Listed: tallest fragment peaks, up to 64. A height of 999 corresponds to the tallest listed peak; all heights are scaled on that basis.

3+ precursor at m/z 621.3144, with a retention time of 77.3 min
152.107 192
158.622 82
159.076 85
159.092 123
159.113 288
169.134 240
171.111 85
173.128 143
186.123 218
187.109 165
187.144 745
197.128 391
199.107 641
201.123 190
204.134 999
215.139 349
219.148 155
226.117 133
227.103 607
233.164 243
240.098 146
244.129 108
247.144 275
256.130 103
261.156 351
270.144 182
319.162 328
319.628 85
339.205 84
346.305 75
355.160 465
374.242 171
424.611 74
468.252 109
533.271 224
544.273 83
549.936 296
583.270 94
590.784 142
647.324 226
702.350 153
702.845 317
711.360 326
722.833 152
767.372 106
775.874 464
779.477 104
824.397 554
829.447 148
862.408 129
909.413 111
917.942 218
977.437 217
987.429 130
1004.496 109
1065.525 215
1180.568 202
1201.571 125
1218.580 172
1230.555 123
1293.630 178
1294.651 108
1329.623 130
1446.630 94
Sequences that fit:
* LTPEQLDSFRQEVDGK - high
Mods: none
Precursor error: -0.2 ppm
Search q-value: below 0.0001
Measured neutral mass: 1860.921 Da
Explained peaks: int(TP-CO) = 171.111, y2-H2O = 186.123, y2-NH3 = 187.109, a2 = 187.144, b2-H2O = 197.128, int(TP) = 199.107, y2 = 204.134, b2 = 215.139, int(PE) = 227.103, y3 = 319.162, int(PEQ) = 355.160, y9(2+) = 533.271, y14(3+) = 549.936, int(PEQLD) = 583.270, y10(2+) = 590.784, y11(2+) = 647.324, y12-H2O(2+) = 702.350, y12-NH3(2+) = 702.845, y12(2+) = 711.360, y13-NH3(2+) = 767.372, y13(2+) = 775.874, y14(2+) = 824.397, y9 = 1065.525, y10 = 1180.568, y11 = 1293.630

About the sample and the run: Species: Cupriavidus metallidurans CH34. Sample conditions: medium: Tris-buffered mineral salt medium with sodium gluconate. The digestion used trypsin. Tandem mass spectra were obtained on Orbitrap Exploris 480 by means of HCD fragmentation.